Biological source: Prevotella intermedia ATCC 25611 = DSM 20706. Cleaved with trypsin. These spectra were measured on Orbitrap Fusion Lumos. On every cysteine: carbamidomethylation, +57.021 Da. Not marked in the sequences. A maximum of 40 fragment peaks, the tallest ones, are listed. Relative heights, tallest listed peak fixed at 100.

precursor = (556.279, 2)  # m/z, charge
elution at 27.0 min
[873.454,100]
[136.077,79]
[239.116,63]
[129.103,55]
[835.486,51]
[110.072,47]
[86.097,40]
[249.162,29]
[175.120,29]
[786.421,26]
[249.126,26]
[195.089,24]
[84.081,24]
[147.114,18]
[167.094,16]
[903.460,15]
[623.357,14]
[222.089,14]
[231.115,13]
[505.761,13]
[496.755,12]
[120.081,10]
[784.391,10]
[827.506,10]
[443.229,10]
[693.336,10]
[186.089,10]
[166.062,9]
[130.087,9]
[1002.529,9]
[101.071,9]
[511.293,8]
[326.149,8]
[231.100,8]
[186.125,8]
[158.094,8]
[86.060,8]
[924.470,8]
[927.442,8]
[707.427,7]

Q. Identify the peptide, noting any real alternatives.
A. THSYFSTLR
Confidence: 0.99

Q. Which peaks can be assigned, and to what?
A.
873.454: y(7)
136.077: Imm-Y
239.116: b(2)
110.072: Imm-H
86.097: Imm-L/I
175.120: y(1)
786.421: y(6)
623.357: y(5)
505.761: y(8)²⁺
496.755: y(8)-H2O²⁺
120.081: Imm-F
326.149: b(3)
158.094: y(1)-NH3

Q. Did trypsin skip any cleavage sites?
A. There are none.

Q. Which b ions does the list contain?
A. b2 and b3.

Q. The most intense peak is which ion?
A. The ion y(7) accounts for m/z 873.454: the last 7 residues (SYFSTLR), charge 1+.